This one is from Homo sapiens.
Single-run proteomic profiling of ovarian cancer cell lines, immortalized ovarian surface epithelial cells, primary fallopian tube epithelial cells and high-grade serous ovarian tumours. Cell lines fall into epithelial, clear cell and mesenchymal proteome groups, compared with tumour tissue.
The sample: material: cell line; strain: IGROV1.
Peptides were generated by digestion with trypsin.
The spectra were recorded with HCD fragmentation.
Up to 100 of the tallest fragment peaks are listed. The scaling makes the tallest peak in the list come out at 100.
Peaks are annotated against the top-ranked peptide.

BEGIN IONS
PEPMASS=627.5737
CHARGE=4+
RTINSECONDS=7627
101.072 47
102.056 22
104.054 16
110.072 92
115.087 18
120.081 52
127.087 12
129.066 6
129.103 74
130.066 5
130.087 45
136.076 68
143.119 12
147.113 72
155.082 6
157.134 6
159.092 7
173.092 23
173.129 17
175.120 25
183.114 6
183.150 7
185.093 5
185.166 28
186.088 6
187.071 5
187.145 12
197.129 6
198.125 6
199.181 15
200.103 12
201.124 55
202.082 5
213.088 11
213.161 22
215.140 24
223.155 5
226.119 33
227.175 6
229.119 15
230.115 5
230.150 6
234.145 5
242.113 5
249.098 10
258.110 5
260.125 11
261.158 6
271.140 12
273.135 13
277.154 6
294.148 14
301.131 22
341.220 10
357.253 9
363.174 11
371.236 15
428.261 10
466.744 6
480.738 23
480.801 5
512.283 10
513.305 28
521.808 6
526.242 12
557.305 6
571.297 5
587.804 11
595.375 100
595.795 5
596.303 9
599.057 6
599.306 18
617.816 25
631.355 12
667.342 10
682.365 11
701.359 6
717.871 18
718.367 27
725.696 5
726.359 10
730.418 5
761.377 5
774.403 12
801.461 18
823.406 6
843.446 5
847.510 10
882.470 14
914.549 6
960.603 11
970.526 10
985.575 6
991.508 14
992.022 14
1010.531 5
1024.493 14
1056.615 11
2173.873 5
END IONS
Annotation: y1 at 147.113, y3 at 357.253, y6++ at 371.236, y8 at 970.526, y11++ at 667.342, y12++ at 717.871, y13++ at 774.403, y17++ at 991.508, y19+++ at 761.377, y19++++ at 571.297, b2 at 226.119, b3 at 363.174, b4 at 526.242, b7 at 823.406, b8++ at 480.738, b10++ at 587.804, y1-H2O at 129.103, y1-NH3 at 130.087, a2 at 198.125, imm. Q at 101.072, imm. E at 102.056, imm. H at 110.072, imm. Y at 136.076, y12++ M+1 at 718.367
Ranked matches:
  PQHYPSIHITAYENDERVPLK [99%]
Mods: none | Chemical formula: C113H171N31O34 | Precursor mass error: +2.1 ppm | Matched intensity: 40% | Backbone bonds with an ion: 11 of 20 | Protein: Prolyl endopeptidase-like (PREPL, Q4J6C6) | Position in protein: 631-651 | Species: Homo sapiens | Order not shown by the fragments: P1-Q2, P5-I7, A11-E13, N14-D15, E16-V18, P19-L20